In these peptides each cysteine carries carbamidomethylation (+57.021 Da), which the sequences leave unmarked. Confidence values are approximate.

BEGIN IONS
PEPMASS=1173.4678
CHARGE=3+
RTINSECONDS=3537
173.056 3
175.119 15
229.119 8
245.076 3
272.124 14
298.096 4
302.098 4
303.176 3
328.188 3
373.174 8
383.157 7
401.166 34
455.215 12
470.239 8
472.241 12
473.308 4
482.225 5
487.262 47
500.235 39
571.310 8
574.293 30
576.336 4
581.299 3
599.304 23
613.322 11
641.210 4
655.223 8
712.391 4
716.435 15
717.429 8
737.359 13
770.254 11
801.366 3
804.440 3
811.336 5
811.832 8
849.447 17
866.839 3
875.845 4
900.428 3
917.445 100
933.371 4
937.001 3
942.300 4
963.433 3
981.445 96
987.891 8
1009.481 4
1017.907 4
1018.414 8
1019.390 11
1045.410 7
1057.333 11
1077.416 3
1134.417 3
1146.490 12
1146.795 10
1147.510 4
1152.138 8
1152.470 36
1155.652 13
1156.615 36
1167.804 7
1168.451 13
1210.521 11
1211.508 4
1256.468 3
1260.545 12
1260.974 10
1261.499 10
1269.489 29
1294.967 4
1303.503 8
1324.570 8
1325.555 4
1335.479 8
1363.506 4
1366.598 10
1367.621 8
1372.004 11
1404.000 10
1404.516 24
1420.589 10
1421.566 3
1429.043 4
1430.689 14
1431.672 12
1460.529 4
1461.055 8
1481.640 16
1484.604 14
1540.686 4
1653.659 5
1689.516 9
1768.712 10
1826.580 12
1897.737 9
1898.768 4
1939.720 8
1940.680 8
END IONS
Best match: VGDEVVIHCNQDDGDDEHCNGGDPM[Oxidation]YSPSQR (confidence 99%)
Modified residues: oxidation on M25; Formula: C139H208N44O58S3; Bond coverage: 22 of 30; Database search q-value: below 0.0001; Protein: Crotonyl-CoA reductase (ccrA, Q5LXF6); Protein's organism: Ruegeria pomeroyi; Observed mass: 3517.382 Da; Residues whose order the peaks leave open: V1-D3, N10-Q11, G14-D15, G21-D23, P24-M25, P28-S29
Labelled peaks:
GD internal 173.056
y1 175.119
EV internal 229.119
DE internal 245.076
b3 272.124
HC internal 298.096
GDE internal 302.098
y2 303.176
EVV internal 328.188
a4 373.174
b4-H2O 383.157
b4 401.166
y4-NH3 470.239
a5 472.241
b5-H2O 482.225
y4 487.262
b5 500.235
a6 571.310
y5 574.293
b6-H2O 581.299
b6 599.304
b7 712.391
y6 737.359
y14^2+ 811.336
y14^2+ isotope 811.832
b8 849.447
y15-H2O^2+ 866.839
y15^2+ 875.845
y8-CH4SO 917.445
y16^2+ 933.371
y8-H2O 963.433
y8 981.445
b9 1009.481
b18^2+ 1017.907
b18^2+ isotope 1018.414
y18^2+ 1019.390
y20^2+ 1134.417
p-CH4SO^3+ 1152.138
p-NH3^3+ 1167.804
y11 1210.521
b23-NH3^2+ 1260.974
b23^2+ 1269.489
y12 1324.570
y23^2+ 1335.479
b12 1366.598
y24-CH4SO^2+ 1372.004
y24^2+ 1404.000
y13-CH4SO 1420.589
y25^2+ 1460.529
b13 1481.640
y13 1484.604
b15 1653.659
b16 1768.712
b17 1897.737

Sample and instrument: The study's record names Alteromonas macleodii and Ruegeria pomeroyi DSS-3. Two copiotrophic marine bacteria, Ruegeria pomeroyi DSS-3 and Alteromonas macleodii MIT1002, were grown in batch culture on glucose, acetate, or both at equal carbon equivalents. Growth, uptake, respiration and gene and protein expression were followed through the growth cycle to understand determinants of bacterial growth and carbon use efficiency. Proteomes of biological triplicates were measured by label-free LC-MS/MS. Recorded for this sample: strain: DSS-3; material: cells; medium: acetate. Proteolysis was carried out with trypsin. Instrument | Orbitrap Fusion.